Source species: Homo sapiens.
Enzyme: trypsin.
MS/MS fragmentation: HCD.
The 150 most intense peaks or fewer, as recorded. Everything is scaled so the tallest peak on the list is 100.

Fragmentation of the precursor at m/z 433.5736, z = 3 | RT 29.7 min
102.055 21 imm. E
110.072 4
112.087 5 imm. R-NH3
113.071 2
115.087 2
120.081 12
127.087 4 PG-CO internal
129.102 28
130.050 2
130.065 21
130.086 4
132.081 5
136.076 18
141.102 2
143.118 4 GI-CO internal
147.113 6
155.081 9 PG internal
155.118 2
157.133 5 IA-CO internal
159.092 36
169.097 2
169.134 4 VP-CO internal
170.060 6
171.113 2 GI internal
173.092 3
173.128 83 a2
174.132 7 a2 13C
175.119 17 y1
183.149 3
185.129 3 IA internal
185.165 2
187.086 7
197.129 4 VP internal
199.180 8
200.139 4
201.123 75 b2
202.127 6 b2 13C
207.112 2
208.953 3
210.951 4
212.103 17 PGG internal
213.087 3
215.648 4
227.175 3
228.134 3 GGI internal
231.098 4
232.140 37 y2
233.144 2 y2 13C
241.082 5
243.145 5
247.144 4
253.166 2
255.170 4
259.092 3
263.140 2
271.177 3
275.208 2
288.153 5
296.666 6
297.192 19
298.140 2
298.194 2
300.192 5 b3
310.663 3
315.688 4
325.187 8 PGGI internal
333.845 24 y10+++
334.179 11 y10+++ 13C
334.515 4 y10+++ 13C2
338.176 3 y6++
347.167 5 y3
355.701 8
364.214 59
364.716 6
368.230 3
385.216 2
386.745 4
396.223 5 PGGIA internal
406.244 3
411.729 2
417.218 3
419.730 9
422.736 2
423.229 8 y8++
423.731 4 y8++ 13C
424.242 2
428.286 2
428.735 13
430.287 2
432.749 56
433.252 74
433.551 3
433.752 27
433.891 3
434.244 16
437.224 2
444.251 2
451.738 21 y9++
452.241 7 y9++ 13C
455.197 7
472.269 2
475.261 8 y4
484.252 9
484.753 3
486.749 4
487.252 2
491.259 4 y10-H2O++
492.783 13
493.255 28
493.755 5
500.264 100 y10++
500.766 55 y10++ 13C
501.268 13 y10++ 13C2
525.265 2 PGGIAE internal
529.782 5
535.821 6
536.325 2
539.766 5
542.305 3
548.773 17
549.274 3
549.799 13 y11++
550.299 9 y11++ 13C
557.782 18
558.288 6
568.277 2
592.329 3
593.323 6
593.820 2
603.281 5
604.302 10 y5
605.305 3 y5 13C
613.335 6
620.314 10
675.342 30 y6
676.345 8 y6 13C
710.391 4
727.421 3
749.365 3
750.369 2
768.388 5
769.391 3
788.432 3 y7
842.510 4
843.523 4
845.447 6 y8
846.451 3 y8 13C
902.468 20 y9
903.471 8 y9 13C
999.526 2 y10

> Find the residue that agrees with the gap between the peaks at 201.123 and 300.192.
It works out to 99.069, which fits valine (V) (residue mass 99.068).

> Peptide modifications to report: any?
Modifications to report: none.

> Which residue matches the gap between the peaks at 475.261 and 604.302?
The distance between the peaks is 129.041, which fits the residue mass of glutamate (E), 129.043.

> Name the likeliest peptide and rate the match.
SLVPGGIAEKDGR
P(correct): 99%
Other contenders: nothing close
Looks chimeric with: KAAYWEEEPAEVRR/4 at m/z 434.22, with 200.139 (b2) | 271.177 (b3) | 430.287 (y3) | 727.421 (y6) | 749.365 (b6)